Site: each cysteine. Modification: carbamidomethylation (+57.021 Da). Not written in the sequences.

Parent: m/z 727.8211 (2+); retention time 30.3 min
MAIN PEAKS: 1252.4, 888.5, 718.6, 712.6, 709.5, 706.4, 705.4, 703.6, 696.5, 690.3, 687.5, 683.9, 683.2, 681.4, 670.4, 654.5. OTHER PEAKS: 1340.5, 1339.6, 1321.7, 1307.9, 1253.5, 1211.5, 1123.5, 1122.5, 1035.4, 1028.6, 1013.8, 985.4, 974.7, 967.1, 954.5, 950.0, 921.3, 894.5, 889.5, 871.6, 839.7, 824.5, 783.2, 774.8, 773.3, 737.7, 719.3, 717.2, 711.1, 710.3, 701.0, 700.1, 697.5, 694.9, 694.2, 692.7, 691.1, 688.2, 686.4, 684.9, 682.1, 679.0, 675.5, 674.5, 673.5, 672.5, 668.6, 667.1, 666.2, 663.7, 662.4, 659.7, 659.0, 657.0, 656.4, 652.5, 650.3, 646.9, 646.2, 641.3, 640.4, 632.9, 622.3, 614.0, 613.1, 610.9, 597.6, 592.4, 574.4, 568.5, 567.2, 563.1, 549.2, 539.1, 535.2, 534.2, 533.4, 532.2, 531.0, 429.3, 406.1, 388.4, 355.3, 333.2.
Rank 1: DGCSFPEKPSFSP
Certainty: 0.98
Competing matches: none found
Mods: only the fixed ones
Chemical formula: C64H91N15O22S
Calculated mass: 1453.6184 Da
Precursor error: +6.4 ppm
Intensity explained: 17%
Observed mass: 1453.628 Da
Peaks accounted for: y5 = 534.2, b5-H2O = 549.2, b5 = 567.2, b6-H2O = 646.2, y12(2+) or b12(2+) = 670.4, prec-H2O(2+) = 718.6, y8 = 888.5, y8 13C = 889.5, b8 = 921.3, b11 = 1252.4, b11 13C = 1253.5, y12 or b12 = 1339.6

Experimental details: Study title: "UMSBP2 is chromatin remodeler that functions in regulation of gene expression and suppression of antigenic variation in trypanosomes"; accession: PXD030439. The sample derives from Trypanosoma brucei. Experimental condition: material: cell lysate; treatment: affinity pull-down with TbUMSBP2 bait; extract: high-salt eluate, SDS-PAGE gel band, tryptic digest. Cleavage enzyme: trypsin. Measured on LTQ Orbitrap (CID). Fragment masses are of low resolution, good to about 0.5 m/z.